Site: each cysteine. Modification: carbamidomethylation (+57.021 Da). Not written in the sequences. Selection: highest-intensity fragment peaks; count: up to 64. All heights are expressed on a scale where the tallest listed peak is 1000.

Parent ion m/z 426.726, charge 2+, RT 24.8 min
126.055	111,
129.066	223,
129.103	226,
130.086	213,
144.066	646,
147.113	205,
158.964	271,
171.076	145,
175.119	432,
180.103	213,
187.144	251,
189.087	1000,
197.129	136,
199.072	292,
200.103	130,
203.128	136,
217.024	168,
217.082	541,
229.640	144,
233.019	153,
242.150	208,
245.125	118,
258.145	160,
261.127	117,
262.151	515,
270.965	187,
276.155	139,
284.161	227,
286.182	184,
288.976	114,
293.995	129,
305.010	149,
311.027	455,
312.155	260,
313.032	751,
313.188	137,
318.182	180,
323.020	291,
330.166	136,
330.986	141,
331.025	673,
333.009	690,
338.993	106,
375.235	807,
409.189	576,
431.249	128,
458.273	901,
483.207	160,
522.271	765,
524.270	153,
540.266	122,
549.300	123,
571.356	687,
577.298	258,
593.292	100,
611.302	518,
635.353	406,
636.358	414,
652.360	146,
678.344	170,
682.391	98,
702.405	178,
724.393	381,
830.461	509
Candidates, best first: {"GALALEEK with a sodium ion in place of a proton (+21.982 Da) (unlocalised)": "uncertain"}
Peaks accounted for: 129.066 = b2; 129.103 = y1-H2O; 130.086 = y1-NH3; 147.113 = y1; 242.150 = b3; 258.145 = y2-H2O; 276.155 = y2; 313.188 = b4; 540.266 = y4; 549.300 = a6; 577.298 = b6; 593.292 = y5-H2O; 611.302 = y5; 724.393 = y6

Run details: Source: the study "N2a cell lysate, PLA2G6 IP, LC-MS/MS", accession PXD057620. The sample originates from Mus musculus. Sample details: strain: N2a; material: cell lysate; treatment: IgG control pull-down; medium: DMEM with 10% fetal bovine serum; extract: co-immunoprecipitation, in-gel trypsin digest. Peptides were produced with trypsin as the protease. Acquired on Q Exactive with HCD.